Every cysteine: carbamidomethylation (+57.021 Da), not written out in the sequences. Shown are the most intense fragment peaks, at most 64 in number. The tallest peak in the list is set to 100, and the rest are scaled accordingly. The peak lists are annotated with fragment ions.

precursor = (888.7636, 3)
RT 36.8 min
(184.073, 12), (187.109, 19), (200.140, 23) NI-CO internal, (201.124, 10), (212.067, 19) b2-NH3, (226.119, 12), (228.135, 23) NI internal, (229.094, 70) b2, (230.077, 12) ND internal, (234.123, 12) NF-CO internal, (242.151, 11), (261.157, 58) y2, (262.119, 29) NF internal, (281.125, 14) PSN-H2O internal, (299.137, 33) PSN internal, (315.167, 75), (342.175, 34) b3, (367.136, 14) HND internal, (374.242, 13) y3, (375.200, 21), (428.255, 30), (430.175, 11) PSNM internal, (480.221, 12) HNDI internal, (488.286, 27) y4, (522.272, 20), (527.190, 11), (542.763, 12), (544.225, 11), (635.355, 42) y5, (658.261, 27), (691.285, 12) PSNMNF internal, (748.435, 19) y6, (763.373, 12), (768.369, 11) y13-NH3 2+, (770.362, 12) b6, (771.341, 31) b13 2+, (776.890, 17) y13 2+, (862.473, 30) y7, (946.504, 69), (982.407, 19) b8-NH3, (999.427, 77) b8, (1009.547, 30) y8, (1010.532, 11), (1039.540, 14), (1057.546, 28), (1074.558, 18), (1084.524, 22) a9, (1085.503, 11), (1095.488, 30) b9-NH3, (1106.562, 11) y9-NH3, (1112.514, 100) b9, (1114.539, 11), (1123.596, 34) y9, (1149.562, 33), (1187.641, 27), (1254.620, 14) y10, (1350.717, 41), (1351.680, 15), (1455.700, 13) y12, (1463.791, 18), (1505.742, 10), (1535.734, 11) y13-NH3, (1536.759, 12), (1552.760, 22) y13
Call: NNIYQHNDIPSNMNFNIFNINK (prob. 99%)
Mods: none; Chemical formula: C117H174N34O36S; Calculated mass: 2663.2551 Da; Bonds covered: 15 of 21; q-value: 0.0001; Order not fixed by the main ion series: Y4-H6, N7-D8, S11-N12, N21-K22
Likely co-fragmented peptide: SVQIYIQPDIVFNNK (2+, m/z 889.48): 187.109: b2 | 315.167: b3 | 375.200: y3 | 522.272: y4 | 946.504: y8 | 1074.558: y9 | 1187.641: y10 | 1463.791: y12

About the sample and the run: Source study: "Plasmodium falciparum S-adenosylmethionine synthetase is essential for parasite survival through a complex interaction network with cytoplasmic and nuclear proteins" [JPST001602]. Experimental condition: organism: Plasmodium falciparum; strain: NF54; extract: streptavidin pull-down of biotinylated proteins; method: nanoLC-MS/MS Orbitrap Exploris 480 DDA positive mode. Cleavage enzyme: trypsin. Note that fragmentation was by HCD.